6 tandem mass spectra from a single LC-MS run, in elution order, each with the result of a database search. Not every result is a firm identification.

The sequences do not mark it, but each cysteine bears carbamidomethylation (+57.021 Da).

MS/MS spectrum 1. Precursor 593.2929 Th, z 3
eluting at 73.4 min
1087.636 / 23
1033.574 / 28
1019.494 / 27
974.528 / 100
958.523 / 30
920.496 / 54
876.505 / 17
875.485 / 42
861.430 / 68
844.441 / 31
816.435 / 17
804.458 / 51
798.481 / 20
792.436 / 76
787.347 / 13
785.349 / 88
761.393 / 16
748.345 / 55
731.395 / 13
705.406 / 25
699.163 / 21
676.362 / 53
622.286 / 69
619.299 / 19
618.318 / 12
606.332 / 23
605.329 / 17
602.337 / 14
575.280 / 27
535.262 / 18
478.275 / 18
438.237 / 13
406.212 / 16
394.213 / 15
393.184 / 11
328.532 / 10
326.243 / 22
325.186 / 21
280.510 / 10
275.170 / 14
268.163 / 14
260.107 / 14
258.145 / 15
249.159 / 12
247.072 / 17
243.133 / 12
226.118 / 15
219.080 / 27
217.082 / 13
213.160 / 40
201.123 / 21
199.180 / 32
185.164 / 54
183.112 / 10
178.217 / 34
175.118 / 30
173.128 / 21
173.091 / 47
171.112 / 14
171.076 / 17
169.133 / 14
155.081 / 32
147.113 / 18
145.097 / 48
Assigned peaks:
y6	785.349
y5	622.286
a2	173.091
b5-18	575.280
y4	535.262
y1	147.113
y3	406.212
y2-17	258.145
y2	275.170
y6^2	393.184
Peptide candidates:
#1 EAYKTLSSLYSEMQK (0.90)

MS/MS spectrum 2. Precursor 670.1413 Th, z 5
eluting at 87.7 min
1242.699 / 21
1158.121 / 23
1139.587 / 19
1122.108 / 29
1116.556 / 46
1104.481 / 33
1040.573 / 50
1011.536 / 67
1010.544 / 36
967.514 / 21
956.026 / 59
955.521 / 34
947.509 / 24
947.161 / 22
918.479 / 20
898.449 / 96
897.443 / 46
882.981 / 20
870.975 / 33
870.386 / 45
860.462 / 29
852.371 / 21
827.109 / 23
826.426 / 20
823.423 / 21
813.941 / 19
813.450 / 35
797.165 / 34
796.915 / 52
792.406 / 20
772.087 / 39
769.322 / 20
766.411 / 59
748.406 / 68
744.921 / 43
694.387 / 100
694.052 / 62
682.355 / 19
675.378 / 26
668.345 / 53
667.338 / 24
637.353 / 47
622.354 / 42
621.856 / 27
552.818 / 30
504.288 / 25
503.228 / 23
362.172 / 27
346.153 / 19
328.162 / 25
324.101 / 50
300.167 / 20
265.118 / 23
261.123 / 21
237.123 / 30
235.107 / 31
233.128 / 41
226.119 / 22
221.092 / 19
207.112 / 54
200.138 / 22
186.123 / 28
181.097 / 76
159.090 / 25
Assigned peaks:
y18^3 13C	694.387
y19^3	748.406
y18^3	694.052
y16^2 13C	956.026
b2	324.101
y18^2	1040.573
y16^3	637.353
b7	870.386
y12^2	744.921
y20^3	772.087
y13^2	813.450
y16^2	955.521
b9	1104.481
y19^2	1122.108
internal-PYT	362.172
y10^2	621.856
b7-18	852.371
y10	1242.699
b6	769.322
internal-CGK	346.153
Peptide candidates:
#1 YCGKPYTYAYGLGLNHFVPDRLCKLNVK (0.90)

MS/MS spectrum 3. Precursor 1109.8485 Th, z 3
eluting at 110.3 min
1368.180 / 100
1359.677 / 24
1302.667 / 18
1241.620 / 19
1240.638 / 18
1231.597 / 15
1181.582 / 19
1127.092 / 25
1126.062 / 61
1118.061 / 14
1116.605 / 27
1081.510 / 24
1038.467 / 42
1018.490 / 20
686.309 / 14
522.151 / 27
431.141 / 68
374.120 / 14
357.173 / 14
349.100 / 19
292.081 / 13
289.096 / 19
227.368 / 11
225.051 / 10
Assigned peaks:
y25^2	1368.180
y20^2	1126.062
b4	522.151
y9	1116.605
y25-17^2	1359.677
y21-17^2	1181.582
internal-MCG	349.100
internal-CGA	289.096
y22^2	1240.638
y11	1302.667
y22-18^2	1231.597
internal-MC	292.081
Peptide candidates:
#1 (ac)-MMCGAPSATQPATAETQHIADQVRSQLEEK (0.60)

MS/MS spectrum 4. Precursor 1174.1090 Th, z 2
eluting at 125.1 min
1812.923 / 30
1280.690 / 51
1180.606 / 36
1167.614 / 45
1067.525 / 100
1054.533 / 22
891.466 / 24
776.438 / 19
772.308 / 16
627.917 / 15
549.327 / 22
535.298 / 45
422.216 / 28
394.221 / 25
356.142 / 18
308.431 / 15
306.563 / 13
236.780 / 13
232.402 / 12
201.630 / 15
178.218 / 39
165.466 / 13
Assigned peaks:
y9	1067.525
b12	1280.690
b5	535.298
b11	1167.614
y10	1180.606
y16	1812.923
b4	422.216
a4	394.221
b9	891.466
b10	1054.533
y5	549.327
b8	776.438
Peptide candidates:
#1 VGQHLGALDYLLPEEYTSTLK (0.90)

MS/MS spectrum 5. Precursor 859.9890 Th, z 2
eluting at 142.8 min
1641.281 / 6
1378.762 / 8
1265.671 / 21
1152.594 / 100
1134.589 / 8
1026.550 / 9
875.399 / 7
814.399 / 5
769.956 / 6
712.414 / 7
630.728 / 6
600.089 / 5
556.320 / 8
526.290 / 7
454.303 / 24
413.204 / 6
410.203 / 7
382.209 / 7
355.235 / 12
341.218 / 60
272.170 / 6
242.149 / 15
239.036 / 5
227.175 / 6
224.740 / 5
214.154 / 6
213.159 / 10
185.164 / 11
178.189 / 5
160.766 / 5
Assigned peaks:
y10	1152.594
b3	341.218
b4	454.303
y11	1265.671
internal-LQ	242.149
internal-LQI	355.235
a2	185.164
b2	213.159
y10-18	1134.589
y12	1378.762
internal-LQ-28	214.154
internal-II	227.175
Peptide candidates:
#1 VLQIIPESMFTSLLK (0.90)

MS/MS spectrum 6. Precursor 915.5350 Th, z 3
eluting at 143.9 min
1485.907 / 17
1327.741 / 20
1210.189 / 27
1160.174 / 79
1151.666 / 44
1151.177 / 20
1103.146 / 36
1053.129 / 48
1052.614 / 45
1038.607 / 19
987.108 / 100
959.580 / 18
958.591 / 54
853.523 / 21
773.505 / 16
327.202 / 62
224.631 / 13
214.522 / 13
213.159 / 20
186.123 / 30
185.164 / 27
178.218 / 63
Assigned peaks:
y19^2	987.108
y22^2	1160.174
b3	327.202
y18^2	958.591
y20^2	1052.614
y22-17^2	1151.666
y21^2	1103.146
a2	185.164
y16^2	853.523
b2	213.159
y9	1038.607
Peptide candidates:
#1 VLNVNTMGPIGVTLALLPLLQQARGR (0.90)

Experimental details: Sample from Homo sapiens. Conditions of this sample: material: retinal pigment epithelium, organelle-enriched fraction; clinical group: no AMD (Minnesota Grading System stage 1). Enzyme: trypsin. Spectrometer: Orbitrap Fusion Lumos.